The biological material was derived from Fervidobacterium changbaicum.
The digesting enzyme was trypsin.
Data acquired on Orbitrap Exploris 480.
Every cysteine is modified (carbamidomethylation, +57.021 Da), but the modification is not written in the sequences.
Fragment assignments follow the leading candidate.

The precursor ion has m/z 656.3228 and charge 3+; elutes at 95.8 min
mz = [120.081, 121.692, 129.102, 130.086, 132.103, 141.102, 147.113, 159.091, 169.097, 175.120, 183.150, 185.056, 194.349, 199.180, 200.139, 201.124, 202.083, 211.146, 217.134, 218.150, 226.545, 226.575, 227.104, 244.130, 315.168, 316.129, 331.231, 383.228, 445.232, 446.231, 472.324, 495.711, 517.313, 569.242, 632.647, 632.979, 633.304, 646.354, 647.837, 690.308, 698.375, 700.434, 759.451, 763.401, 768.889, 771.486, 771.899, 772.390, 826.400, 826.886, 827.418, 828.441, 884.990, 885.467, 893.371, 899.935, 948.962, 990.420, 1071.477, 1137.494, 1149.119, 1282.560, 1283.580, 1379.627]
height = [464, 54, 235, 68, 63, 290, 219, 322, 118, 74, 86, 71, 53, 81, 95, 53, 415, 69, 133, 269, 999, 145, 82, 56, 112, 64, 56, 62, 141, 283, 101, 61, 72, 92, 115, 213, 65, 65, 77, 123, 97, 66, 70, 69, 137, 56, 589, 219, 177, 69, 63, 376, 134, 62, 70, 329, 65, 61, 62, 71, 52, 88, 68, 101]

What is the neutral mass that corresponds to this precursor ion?
Take the m/z, subtract 1.00728, multiply what remains by 3, and you get 1965.947 Da.

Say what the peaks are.
147.113  y1
218.150  y2
331.231  y3
517.313  y4
646.354  y5
768.889  y12^2
826.400  y13^2
899.935  y14^2
632.647  y15^3
169.097  b2
129.102  y1-18
130.086  y1-17
200.139  y2-18
201.124  y2-17
315.168  y5-17^2
141.102  a2
120.081  Imm-F
159.091  Imm-W
632.979  y15^3 13C

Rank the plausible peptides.
APFDERDTEFLEWIAK
How sure: 99%